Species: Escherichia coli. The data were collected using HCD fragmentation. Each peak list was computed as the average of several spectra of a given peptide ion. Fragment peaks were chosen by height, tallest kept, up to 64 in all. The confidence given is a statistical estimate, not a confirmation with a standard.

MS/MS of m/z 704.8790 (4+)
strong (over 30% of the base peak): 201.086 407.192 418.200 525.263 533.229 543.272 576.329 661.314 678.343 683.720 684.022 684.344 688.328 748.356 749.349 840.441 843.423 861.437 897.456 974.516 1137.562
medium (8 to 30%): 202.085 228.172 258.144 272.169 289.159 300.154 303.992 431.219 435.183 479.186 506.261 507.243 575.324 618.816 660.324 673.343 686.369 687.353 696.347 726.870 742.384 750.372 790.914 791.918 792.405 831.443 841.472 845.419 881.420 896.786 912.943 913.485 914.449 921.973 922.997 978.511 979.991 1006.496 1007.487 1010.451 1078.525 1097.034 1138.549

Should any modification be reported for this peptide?
Negative.

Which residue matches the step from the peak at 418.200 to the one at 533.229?
For a gap of 115.029, the match is aspartate (D), with residue mass 115.027.

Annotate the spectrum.
289.16  y3 +GGR
418.20  y4 +E
533.23  y5 +D
661.31  y6 +K
748.36  y7 +S
861.44  y8 +L
431.22  y8²⁺
974.52  y9 +I
1137.56  y10 +Y
618.82  y11²⁺ +V
726.87  y13²⁺ +SE
845.42  y22³⁺
896.79  y24³⁺ +PG
790.91  b14²⁺
840.44  b15²⁺ +V
921.97  b16²⁺ +Y
978.51  b17²⁺ +I
843.42  b22³⁺
881.42  b24³⁺ +GG
201.09  y4-NH3²⁺
841.47  b8-H2O
831.44  b15-H2O²⁺
912.94  b16-H2O²⁺
913.49  b16-NH3²⁺
749.35  y7 iso1
1138.55  y10 iso1

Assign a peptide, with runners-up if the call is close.
KPGTIKPHTKFESEVYILSKDEGGR
Probability correct: 99%

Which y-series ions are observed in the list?
y3, y4, y5, y6, y7, y8, y9, y10, y11, y13, y22 and y24.

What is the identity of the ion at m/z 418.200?
m/z 418.200 represents y4, namely the last 4 residues (EGGR), charge 1+.

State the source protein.
Elongation factor Tu 2 (tufB, P0CE48), residues 295 to 319 (not unique: other genes encoding it, 1).

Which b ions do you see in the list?
b14, b15, b16, b17, b22 and b24.